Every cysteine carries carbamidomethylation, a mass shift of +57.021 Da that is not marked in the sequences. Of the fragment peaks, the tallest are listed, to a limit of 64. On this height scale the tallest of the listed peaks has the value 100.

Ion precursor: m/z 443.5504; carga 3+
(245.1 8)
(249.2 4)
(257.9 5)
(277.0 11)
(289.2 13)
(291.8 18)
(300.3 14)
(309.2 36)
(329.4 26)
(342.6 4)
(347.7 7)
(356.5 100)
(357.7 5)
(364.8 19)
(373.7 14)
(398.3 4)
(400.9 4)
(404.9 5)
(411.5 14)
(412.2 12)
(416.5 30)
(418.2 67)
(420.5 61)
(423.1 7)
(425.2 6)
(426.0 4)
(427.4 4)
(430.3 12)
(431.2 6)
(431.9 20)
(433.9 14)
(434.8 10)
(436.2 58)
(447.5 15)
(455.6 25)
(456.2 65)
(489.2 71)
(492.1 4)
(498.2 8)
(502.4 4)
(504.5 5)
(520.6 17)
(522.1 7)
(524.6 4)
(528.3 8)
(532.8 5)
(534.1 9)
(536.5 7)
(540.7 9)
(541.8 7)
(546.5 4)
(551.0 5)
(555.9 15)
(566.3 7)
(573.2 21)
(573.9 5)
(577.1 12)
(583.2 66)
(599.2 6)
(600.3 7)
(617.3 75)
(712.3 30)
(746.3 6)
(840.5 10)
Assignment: HGLQFEQAENR - 0.99
Calculated mass: 1327.6269 Da
From protein: Ornithine carbamoyltransferase (C8U37_11383, A0A2T5IIQ2)
Residues: 318-328
Measured neutral mass: 1327.629 Da
Residues the ladder does not order: H1-Q4, N10-R11
Assignments:
y2 +NR 289.2
y3 +E 418.2
y4 +A 489.2
y4++ 245.1
y5 +Q 617.3
y5++ 309.2
y6 +E 746.3
y6++ 373.7
b4 436.2
b5 +F 583.2
b6 +E 712.3
b6++ 356.5
b7 +Q 840.5
b7++ 420.5
b8++ +A 456.2
y5-NH3 600.3
y5-H2O++ 300.3
y6-H2O++ 364.8
b7-NH3++ or b7-H2O++ 412.2
y7++ or b8-H2O++ 447.5

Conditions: Origin (species): Trichococcus patagoniensis. Recorded for this sample: strain: DSM 18806T; material: cells; treatment: growth at 0 °C; extract: French press lysate, in-gel tryptic digest; fraction: gel slice c. Protein digestion was performed with trypsin. The mass spectrometer used was LTQ Orbitrap, with CID as the fragmentation method. Fragment m/z values are accurate only to about 0.5.